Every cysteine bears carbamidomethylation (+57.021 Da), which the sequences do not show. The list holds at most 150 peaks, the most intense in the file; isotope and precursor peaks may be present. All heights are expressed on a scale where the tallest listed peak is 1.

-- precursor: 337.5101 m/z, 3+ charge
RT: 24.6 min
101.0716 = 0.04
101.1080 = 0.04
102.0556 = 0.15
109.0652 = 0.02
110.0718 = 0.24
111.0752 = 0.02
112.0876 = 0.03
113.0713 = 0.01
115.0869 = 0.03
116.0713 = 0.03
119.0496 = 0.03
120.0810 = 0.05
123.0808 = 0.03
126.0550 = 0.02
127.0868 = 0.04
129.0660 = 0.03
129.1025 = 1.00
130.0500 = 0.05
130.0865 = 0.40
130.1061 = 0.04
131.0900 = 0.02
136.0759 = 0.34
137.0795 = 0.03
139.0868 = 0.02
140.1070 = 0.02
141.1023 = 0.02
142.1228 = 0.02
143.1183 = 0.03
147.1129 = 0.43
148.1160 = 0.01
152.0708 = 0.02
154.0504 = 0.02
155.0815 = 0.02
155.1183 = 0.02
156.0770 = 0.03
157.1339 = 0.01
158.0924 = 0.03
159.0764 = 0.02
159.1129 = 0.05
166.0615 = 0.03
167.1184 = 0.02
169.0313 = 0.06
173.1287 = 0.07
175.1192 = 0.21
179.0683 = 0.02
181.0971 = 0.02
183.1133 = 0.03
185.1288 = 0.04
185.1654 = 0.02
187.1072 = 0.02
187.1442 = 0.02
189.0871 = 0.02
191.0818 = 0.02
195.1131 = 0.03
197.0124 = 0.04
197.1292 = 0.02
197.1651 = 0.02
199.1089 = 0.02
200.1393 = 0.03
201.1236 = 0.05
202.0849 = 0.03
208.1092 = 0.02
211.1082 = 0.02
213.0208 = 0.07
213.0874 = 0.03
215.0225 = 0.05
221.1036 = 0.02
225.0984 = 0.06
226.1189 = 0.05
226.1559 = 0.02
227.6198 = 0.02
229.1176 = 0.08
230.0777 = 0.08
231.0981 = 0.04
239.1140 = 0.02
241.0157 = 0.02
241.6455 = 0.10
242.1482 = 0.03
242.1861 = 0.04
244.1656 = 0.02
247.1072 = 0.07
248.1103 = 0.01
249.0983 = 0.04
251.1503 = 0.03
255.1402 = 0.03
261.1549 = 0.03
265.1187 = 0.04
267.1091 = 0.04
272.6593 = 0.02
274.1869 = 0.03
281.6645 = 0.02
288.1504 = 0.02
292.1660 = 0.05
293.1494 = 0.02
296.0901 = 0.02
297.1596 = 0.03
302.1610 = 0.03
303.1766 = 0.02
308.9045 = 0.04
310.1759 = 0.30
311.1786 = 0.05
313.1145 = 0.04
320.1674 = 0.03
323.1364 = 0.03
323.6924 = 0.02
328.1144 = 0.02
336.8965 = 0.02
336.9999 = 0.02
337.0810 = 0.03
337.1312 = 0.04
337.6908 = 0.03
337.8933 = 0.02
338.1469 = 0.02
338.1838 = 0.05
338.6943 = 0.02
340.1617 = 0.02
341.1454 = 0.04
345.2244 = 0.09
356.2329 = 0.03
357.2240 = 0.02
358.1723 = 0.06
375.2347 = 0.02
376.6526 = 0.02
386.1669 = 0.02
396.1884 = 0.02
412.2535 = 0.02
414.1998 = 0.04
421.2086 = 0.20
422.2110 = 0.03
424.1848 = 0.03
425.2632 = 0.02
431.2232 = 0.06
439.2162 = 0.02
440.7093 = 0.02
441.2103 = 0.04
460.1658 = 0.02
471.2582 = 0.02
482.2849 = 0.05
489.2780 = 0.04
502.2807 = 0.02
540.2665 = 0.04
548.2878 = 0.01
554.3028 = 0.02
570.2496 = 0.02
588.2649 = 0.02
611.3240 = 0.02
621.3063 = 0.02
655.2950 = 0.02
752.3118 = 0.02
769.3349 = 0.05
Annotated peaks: 147.11 -> y1 | 310.18 -> y2 | 439.22 -> y3 | 540.27 -> y4 | 655.30 -> y5 | 769.33 -> y6 | 242.19 -> b2 | 356.23 -> b3 | 471.26 -> b4 | 129.10 -> y1-H2O | 130.09 -> y1-NH3 | 292.17 -> y2-H2O | 293.15 -> y2-NH3 | 421.21 -> y3-H2O | 211.11 -> y3-H2O^2 | 752.31 -> y6-NH3 | 440.71 -> y7-NH3^2 | 227.62 -> b4-NH3^2 | 358.17 -> KND internal | 460.17 -> NDTE internal | 101.11 -> K immonium | 102.06 -> E immonium | 136.08 -> Y immonium | 130.11 -> y1-H2O isotope | 131.09 -> y1-NH3 isotope | 137.08 -> Y immonium isotope | 148.12 -> y1 isotope | 311.18 -> y2 isotope | 422.21 -> y3-H2O isotope
Ranking:
1) LKNDTEYK (prob. 99%)
Elemental formula: C44H71N11O16
Theoretical neutral mass: 1009.5080 Da
Mass error: +0.4 ppm
Bond coverage: 6 of 7
From protein: Small ribosomal subunit protein eS7y (RPS7B, Q9M885)
Position in protein: 159-166
Species: Arabidopsis thaliana
Stretches of unproven order: L1-K2

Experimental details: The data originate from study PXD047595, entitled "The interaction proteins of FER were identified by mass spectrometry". Organism(s): Arabidopsis thaliana. Digestion of the proteins employed trypsin. Note that the data were acquired on Q Exactive Plus with HCD fragmentation.